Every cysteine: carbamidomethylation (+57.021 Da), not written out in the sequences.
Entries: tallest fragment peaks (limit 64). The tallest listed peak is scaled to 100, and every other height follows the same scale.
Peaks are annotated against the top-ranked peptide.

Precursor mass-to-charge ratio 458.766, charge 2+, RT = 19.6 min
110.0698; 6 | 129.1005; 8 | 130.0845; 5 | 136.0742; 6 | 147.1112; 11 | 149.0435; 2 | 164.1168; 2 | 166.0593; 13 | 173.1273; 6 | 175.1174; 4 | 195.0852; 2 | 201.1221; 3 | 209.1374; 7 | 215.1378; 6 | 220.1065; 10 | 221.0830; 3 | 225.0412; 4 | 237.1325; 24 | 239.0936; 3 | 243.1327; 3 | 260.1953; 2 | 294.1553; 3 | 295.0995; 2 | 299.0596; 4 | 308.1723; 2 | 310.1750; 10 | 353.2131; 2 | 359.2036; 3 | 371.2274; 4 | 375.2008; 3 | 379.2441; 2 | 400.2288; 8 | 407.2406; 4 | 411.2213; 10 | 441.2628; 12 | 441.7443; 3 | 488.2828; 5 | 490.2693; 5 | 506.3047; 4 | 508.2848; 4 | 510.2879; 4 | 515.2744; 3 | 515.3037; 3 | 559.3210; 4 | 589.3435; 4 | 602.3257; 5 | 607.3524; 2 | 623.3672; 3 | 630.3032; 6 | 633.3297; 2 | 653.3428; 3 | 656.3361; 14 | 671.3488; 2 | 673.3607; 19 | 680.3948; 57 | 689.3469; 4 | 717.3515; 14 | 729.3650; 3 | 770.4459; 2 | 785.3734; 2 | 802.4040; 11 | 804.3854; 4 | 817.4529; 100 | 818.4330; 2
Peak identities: 147.1112 -> y(1) +K | 310.1750 -> y(2) +Y | 411.2213 -> y(3) +T | 510.2879 -> y(4) +V | 623.3672 -> y(5) +I | 680.3948 -> y(6) +G | 817.4529 -> y(7) +H | 237.1325 -> b(2) +VH | 294.1553 -> b(3) +G | 407.2406 -> b(4) +I | 506.3047 -> b(5) +V | 607.3524 -> b(6) +T | 129.1005 -> y(1)-H2O | 130.0845 -> y(1)-NH3 | 400.2288 -> y(7)-H2O(2+) | 589.3435 -> b(6)-H2O | 209.1374 -> a(2) | 379.2441 -> a(4) | 173.1273 -> internal VT-CO | 195.0852 -> internal HG | 201.1221 -> internal VT | 308.1723 -> internal HGI | 371.2274 -> internal GIVT | 110.0698 -> immonium H | 136.0742 -> immonium Y
What it could be:
  VHGIVTYK [almost certain]
Mods: none
Molecular formula: C43H69N11O11
Calculated monoisotopic mass: 915.5178 Da
Backbone bonds with an ion: 7 of 7
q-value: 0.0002
Organism: Drosophila melanogaster
Measured neutral mass: 915.517 Da
Order taken from the database: none

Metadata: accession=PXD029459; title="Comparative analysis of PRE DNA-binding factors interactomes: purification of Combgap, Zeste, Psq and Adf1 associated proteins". Species of origin: Drosophila melanogaster. Conditions of this sample: strain: S2 cells; material: nuclear extract; extract: immunoprecipitation eluate. Digestion: trypsin. What were the spectra measured on? Orbitrap Fusion Lumos.